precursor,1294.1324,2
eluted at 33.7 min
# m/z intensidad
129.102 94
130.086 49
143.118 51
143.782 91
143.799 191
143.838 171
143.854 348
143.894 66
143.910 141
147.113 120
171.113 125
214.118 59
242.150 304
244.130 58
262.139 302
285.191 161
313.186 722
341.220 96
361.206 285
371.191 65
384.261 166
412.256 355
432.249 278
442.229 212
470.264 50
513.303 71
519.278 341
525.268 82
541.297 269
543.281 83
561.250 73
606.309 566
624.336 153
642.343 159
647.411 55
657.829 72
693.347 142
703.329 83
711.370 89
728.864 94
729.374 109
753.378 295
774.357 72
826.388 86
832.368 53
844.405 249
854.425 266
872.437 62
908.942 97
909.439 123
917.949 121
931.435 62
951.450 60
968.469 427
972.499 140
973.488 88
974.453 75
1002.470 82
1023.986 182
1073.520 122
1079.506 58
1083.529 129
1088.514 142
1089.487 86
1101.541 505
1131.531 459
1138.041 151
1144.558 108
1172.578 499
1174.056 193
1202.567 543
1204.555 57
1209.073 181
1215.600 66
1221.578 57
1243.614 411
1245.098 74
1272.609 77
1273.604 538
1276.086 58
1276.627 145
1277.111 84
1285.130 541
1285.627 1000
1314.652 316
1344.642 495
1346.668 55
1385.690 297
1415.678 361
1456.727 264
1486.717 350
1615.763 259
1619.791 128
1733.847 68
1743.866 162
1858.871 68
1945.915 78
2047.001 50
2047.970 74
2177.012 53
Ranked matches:
1. VAAAVETSDKEAAAAAYNTFSSAVDK, almost certain
Mods: none; Elemental formula: C111H175N29O42; Calculated monoisotopic mass: 2586.2449 Da; Share of listed intensity explained: 81%; From protein: Small ribosomal subunit protein bS20 (rpsT, B2UM23); Position in protein: 35-60; Species: Akkermansia muciniphila
Peak labels:
y1-H2O: 129.102
y1-NH3: 130.086
a2: 143.118
y1: 147.113
b2: 171.113
internal-AAA: 214.118
b3: 242.150
y2-H2O: 244.130
y2: 262.139
a4: 285.191
b4: 313.186
y3: 361.206
internal-AAVE: 371.191
a5: 384.261
b5: 412.256
y4: 432.249
a6: 513.303
y5: 519.278
b6: 541.297
y6: 606.309
b7-H2O: 624.336
b7: 642.343
b14++: 657.829
b15++: 693.347
b8-H2O: 711.370
b16++: 728.864
b8: 729.374
y7: 753.378
b9-H2O: 826.388
b9: 844.405
y8: 854.425
y17++: 872.437
b19-H2O++: 908.942
b19-NH3++: 909.439
b19++: 917.949
y9-NH3: 951.450
y9: 968.469
b10: 972.499
y20++: 1023.986
y21-H2O++: 1079.506
b11-H2O: 1083.529
y21++: 1088.514
b11: 1101.541
y10: 1131.531
y22++: 1138.041
b12: 1172.578
y11: 1202.567
y24++: 1209.073
b13: 1243.614
y12: 1273.604
p-H2O++: 1285.130
p-H2O++ 13C: 1285.627
b14: 1314.652
y13: 1344.642
b15: 1385.690
y14: 1415.678
b16: 1456.727
y15: 1486.717
y16: 1615.763
b17: 1619.791
b18: 1733.847
y17: 1743.866
y18: 1858.871
y19: 1945.915

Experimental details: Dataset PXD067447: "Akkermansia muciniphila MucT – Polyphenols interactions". The sample is from Akkermansia muciniphila ATCC BAA-835. The sample: strain: MucT (ATCC BAA-835); material: cells; medium: basal medium; treatment: vehicle control; time: 21 h. Peptides were generated by digestion with trypsin. The instrument was Orbitrap Exploris 480, and the fragmentation method was HCD.